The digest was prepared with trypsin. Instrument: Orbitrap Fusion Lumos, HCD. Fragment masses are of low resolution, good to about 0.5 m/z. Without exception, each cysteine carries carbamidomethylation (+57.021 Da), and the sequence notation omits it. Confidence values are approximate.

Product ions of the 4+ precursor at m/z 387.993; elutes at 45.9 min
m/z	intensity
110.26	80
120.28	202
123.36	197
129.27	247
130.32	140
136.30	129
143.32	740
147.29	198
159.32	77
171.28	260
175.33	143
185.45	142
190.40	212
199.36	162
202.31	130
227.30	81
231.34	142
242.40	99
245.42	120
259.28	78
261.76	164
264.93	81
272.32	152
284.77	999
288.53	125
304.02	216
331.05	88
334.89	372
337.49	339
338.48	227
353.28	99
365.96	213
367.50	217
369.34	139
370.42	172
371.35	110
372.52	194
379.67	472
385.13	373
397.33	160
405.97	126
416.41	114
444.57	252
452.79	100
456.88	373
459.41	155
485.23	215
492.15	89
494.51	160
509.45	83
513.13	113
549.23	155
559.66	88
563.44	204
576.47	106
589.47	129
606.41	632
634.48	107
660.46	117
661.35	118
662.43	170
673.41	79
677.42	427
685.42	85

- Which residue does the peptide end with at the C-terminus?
  K (lysine).

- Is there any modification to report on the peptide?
  No modifications to list.

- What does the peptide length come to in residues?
  Peptide length = 14 residues.

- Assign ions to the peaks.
  - 147.29: y1
- 405.97: y7^2
- 513.13: y9^2
- 385.13: y10^3
- 370.42: b7^2
- 397.33: y3 or b4
- 110.26: imm H

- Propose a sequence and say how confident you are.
  LGLIQITTSKPIHK (fairly confident, 95%)